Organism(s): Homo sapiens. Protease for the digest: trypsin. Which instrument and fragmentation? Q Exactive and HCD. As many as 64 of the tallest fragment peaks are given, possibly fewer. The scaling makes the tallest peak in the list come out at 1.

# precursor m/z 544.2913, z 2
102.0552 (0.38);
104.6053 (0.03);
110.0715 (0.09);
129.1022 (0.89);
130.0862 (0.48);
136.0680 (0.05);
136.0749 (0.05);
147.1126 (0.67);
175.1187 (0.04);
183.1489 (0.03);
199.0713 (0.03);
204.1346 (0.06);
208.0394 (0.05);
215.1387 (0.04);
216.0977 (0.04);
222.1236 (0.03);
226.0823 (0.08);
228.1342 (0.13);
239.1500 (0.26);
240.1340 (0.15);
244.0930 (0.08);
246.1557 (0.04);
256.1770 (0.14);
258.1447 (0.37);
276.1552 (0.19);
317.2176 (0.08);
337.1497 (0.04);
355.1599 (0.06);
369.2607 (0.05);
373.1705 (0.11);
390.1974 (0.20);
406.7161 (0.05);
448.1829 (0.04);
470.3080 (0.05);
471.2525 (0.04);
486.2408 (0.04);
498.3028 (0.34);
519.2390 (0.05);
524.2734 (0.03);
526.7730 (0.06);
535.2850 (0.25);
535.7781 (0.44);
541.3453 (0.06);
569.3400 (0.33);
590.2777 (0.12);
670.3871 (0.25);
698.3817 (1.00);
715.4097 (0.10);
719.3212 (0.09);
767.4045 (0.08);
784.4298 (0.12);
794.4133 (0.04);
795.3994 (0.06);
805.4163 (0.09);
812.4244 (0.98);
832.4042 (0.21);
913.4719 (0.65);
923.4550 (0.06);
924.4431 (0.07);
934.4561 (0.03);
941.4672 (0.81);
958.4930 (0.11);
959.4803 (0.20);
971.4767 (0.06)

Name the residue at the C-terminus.
That is lysine (K).

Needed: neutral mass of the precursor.
Neutral mass = 2 × (m/z − 1.00728) = 1086.568 Da.

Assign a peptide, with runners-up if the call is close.
VRIEAENEK [almost certain, 99%]

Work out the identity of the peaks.
- 147.1126: y1
- 276.1552: y2
- 390.1974: y3
- 519.2390: y4
- 590.2777: y5
- 719.3212: y6
- 832.4042: y7
- 256.1770: b2
- 369.2607: b3
- 498.3028: b4
- 569.3400: b5
- 698.3817: b6
- 812.4244: b7
- 406.7161: b7²⁺
- 941.4672: b8
- 129.1022: y1-H2O
- 130.0862: y1-NH3
- 258.1447: y2-H2O
- 373.1705: y3-NH3
- 971.4767: y8-NH3
- 486.2408: y8-NH3²⁺
- 239.1500: b2-NH3
- 794.4133: b7-H2O
- 795.3994: b7-NH3
- 923.4550: b8-H2O
- 924.4431: b8-NH3
- 470.3080: a4
- 541.3453: a5
- 670.3871: a6
- 784.4298: a7
- 913.4719: a8
- 535.2850: precursor-H2O²⁺
- 535.7781: precursor-NH3²⁺
- 216.0977: internal EN-CO
- 226.0823: internal EN-H2O
- 244.0930: internal EN
- 102.0552: E immonium

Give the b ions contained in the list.
b2, b3, b4, b5, b6, b7 and b8.

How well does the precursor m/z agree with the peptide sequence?
The m/z should be 544.2907 in theory, so the error is +1.0 ppm.

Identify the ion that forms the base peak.
The signal at m/z 698.3817 corresponds to b6, namely the first 6 residues (VRIEAE), charge 1+.

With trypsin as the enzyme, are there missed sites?
Count: 1. Location: after R2.